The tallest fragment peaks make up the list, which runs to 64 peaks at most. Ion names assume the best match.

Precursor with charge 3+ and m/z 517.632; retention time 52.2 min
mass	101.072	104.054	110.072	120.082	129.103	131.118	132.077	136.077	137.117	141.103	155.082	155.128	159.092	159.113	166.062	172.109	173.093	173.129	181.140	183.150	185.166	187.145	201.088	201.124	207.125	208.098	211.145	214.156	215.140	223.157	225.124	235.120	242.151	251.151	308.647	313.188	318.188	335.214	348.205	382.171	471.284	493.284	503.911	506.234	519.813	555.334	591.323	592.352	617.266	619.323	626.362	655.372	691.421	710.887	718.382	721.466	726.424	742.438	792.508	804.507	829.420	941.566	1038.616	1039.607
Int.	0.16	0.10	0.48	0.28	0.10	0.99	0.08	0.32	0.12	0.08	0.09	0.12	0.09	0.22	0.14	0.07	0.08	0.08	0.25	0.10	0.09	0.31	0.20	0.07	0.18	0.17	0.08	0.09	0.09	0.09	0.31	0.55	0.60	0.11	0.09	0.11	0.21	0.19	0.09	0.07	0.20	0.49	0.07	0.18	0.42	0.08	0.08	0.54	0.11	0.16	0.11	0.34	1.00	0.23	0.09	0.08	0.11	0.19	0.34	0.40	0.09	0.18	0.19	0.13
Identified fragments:
* 101.072 = imm. Q
* 110.072 = imm. H
* 155.082 = int. PG
* 173.093 = int. AE-CO
* 181.140 = y1
* 201.088 = int. AE
* 207.125 = int. PH-CO
* 214.156 = a2
* 223.157 = int. HI-CO
* 225.124 = b2-NH3
* 235.120 = int. PH
* 242.151 = b2
* 251.151 = int. HI
* 313.188 = b3
* 318.188 = y3-NH3
* 335.214 = y3
* 348.205 = int. PHI
* 471.284 = y9²⁺
* 493.284 = y5
* 519.813 = y10²⁺
* 555.334 = y11²⁺
* 592.352 = y6
* 655.372 = y13²⁺
* 691.421 = y7
* 710.887 = y14-NH3²⁺
* 804.507 = y8
* 941.566 = y9
* 1038.616 = y10
Best match: LQAEAPHIVVGTPGR[Label:13C(6)], high, 99%
Molecular formula: C62[13C]6H113N21O20; Calculated monoisotopic mass: 1549.8672 Da; Share of listed intensity explained: 58%; Bond coverage: 11 of 14; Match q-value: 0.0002; Observed mass: 1549.874 Da

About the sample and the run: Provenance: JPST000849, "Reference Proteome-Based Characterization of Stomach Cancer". organism=Homo sapiens. The sample: strain: SNU-16; material: cells; health: stomach cancer; fraction: fraction 6. Digestion: trypsin. Tandem mass spectra were obtained on Q Exactive by means of HCD fragmentation.